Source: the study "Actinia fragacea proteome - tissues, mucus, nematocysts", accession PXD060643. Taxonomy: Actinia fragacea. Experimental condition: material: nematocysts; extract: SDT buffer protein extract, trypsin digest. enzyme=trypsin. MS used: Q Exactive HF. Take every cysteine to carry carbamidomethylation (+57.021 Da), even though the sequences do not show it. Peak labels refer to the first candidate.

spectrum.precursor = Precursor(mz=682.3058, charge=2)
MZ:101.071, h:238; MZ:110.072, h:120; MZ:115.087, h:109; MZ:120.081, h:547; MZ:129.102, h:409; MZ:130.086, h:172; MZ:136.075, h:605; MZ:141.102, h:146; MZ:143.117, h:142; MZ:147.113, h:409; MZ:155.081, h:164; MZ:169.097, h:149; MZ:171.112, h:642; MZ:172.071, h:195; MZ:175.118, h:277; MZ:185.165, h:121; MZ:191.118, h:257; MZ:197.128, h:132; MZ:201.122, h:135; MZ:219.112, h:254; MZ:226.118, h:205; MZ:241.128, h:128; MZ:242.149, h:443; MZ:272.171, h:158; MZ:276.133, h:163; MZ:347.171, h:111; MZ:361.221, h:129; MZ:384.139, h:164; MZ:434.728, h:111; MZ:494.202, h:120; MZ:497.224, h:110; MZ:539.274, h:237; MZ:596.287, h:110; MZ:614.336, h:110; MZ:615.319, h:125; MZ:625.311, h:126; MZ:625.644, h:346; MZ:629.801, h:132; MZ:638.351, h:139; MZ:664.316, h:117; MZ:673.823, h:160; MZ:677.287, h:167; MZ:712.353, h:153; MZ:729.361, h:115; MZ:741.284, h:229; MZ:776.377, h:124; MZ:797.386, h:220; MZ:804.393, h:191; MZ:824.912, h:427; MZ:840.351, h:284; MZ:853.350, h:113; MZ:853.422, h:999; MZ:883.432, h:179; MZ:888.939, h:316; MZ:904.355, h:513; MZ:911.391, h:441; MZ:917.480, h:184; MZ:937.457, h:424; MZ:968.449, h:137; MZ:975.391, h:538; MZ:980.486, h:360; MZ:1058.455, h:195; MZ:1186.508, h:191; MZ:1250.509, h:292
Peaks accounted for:
  147.113 y1 +K
  741.284 y6
  904.355 y7 +Y
  975.391 y8 +A
  1250.509 y11 +GAF
  171.112 b2 +IG
  242.149 b3 +A
  129.102 y1-H2O
  130.086 y1-NH3
  201.122 y2-NH3
  677.287 y6-CH4SO
  840.351 y7-CH4SO
  911.391 y8-CH4SO
  1058.455 y9-CH4SO
  143.117 a2
  276.133 internal GAF
  347.171 internal GAFA
  120.081 imm F
  136.075 imm Y
Likeliest peptide: IGAFAYM[+15.9949]ECSAK
Confidence: high, 99%
Mods: oxidation on M7
Molecular formula: C59H90N14O19S2
Mass error: +1.6 ppm
Explained intensity: 42%
Bonds covered: 7 of 11
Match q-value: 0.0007